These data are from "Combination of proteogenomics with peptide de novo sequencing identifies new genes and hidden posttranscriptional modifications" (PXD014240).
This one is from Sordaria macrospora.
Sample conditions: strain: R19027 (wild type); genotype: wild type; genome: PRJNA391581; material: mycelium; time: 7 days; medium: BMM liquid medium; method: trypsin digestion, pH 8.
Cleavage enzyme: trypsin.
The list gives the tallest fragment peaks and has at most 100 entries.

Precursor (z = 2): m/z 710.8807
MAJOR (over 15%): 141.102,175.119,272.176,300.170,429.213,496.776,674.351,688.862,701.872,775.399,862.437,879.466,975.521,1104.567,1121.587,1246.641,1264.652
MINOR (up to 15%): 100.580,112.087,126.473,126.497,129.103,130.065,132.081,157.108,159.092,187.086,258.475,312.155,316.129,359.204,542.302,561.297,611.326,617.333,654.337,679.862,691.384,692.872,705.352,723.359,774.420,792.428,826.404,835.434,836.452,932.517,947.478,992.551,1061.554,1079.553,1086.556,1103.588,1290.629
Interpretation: LWELSTGTTTRR (99%)
PTMs: none
Formula: C61H101N19O20
Calculated mass: 1419.7470 Da
Share of listed intensity explained: 77%
Protein match: Guanine nucleotide-binding protein subunit beta-like protein (SMACR_07639, A0A8S9A073)
Species: Sordaria macrospora
Fragment matches: 112.087 Imm-R-NH3; 157.108 y1-H2O; 159.092 Imm-W; 175.119 y1; 272.176 a2; 300.170 b2; 316.129 WE internal; 359.204 TTR internal; 429.213 b3; 496.776 y9++; 542.302 b4; 561.297 y10++; 611.326 b5-H2O; 617.333 y5-NH3; 654.337 y11++; 674.351 y6-NH3; 691.384 y6; 701.872 prec-H2O++; 774.420 y7-H2O; 775.399 y7-NH3; 792.428 y7; 862.437 y8-NH3; 879.466 y8; 975.521 y9-NH3; 992.551 y9; 1103.588 y10-H2O; 1104.567 y10-NH3; 1121.587 y10; 1246.641 b11; 1290.629 y11-NH3